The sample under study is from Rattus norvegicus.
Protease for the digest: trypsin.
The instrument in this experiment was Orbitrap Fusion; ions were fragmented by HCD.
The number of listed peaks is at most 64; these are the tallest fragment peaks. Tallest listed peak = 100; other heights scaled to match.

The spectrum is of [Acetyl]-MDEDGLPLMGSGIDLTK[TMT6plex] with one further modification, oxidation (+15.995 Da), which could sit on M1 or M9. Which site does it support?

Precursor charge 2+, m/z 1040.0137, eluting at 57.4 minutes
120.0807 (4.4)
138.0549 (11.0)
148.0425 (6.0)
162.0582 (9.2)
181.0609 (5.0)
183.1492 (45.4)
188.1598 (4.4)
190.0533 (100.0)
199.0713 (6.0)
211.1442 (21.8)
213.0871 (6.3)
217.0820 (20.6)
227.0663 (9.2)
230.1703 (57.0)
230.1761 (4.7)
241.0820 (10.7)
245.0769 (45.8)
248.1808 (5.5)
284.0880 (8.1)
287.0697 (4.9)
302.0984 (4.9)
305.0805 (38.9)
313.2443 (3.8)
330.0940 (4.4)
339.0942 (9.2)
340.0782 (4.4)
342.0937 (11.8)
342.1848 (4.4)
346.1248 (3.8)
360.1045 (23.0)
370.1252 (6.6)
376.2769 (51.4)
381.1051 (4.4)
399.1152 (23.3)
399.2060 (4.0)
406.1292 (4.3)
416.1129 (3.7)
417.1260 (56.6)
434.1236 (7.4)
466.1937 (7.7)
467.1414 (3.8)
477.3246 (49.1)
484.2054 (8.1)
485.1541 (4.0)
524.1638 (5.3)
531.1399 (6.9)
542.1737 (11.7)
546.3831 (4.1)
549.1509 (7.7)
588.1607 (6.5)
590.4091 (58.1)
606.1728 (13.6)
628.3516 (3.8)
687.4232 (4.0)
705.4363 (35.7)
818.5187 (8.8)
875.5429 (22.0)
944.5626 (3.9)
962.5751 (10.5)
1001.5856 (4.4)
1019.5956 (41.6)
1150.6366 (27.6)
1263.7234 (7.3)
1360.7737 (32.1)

site: M1 | peptide: [Acetyl]-M[Oxidation]DEDGLPLMGSGIDLTK[TMT6plex]. Compatible with b_1 at 190.0533, b_2 at 305.0805 and y_11 at 1360.7737: M1. Not compatible: M9.

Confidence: very high
Peak annotations: 190.0533 (b_1) | 590.4091 (y_3) | 230.1703 (tag ion) | 417.1260 (int. DEDG) | 376.2769 (y_1) | 477.3246 (y_2) | 245.0769 (int. DE) | 183.1492 (int. LP-CO) | 1019.5956 (y_8) | 305.0805 (b_2) | 705.4363 (y_4) | 1360.7737 (y_11) | 1150.6366 (y_9) | 360.1045 (int. DED) | 875.5429 (y_6) | 211.1442 (int. LP) | 217.0820 (int. DE-CO) | 606.1728 (b_5) | 342.0937 (int. DED-H2O) | 542.1737 (b_5-CH4SO) | 241.0820 (b_2-CH4SO) | 962.5751 (y_7) | 227.0663 (int. DE-H2O) | 162.0582 (a_1) | 818.5187 (y_5) | 284.0880 (int. EDG-H2O) | 549.1509 (b_4) | 434.1236 (b_3) | 1263.7234 (y_10) | 531.1399 (b_4-H2O) | 370.1252 (b_3-CH4SO) | 588.1607 (b_5-H2O) | 302.0984 (int. EDG) | 287.0697 (b_2-H2O) | 342.1848 (int. PLM) | 1001.5856 (y_8-H2O) | 406.1292 (a_3) | 687.4232 (y_4-H2O) | 399.2060 (int. PLMG) | 485.1541 (b_4-CH4SO) | 944.5626 (y_7-H2O) | 416.1129 (b_3-H2O)